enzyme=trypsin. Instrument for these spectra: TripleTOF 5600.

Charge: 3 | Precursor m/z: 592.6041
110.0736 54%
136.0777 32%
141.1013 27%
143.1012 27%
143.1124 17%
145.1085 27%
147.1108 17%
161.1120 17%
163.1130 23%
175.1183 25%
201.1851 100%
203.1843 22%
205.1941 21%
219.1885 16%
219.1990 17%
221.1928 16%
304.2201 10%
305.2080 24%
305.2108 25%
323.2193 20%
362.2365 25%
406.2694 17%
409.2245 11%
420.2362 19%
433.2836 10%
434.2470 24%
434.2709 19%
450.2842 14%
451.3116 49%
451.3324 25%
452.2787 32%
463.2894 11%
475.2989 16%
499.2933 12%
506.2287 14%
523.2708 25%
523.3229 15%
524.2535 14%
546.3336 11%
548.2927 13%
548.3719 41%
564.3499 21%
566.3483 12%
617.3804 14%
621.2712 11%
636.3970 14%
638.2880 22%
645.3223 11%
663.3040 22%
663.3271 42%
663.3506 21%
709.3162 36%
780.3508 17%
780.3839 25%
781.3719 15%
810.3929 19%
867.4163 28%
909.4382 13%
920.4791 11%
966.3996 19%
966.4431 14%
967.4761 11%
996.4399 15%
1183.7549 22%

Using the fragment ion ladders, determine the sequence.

Precursor m/z = 592.6041, charge = 3+, neutral mass = 1774.790 Da.

With water plus a proton (19.018) as the starting point, the y ladder from the C-terminus reads:
y1 175.1183: +156.1005 = R
y3 409.2245: +234.1062 = a gap that fits A + Y, or F + S, or H + P (order open)
y4 523.2708: +114.0463 = N
y5 638.2880: +115.0172 = D
y6 709.3162: +71.0282 = A
y7 780.3508: +71.0346 = A
The gap from the last y ion to the whole peptide (MH+) is 995.45, which corresponds to residues left unassigned

b ladder, read from the N-terminal end, beginning with a proton (1.007):
b1 434.2470: +433.2397 = E with the terminal +304.21
b2 548.2927: +114.0457 = N
b3 663.3271: +115.0344 = D
b4 810.3929: +147.0658 = F
b5 867.4163: +57.0234 = G
b6 996.4399: +129.0236 = E

Together the steps give (itraq8)-ENDFGEAADN[234.1062 Da]R, with each open stretch written as its mass.

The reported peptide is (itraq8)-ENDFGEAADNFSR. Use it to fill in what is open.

FS weighs 234.100, for the gap of 234.1062.
Whole peptide: calculated 1774.807 Da, measured 1774.790.

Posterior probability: 0.99
Labelled peaks:
175.1183	y1
305.2108	intact tag
409.2245	y3
434.2470	b1
506.2287	y4-17
523.2708	y4
548.2927	b2
621.2712	y5-17
638.2880	y5
645.3223	b3-18
663.3271	b3
709.3162	y6
780.3508	y7
810.3929	b4
867.4163	b5
966.4431	y9
996.4399	b6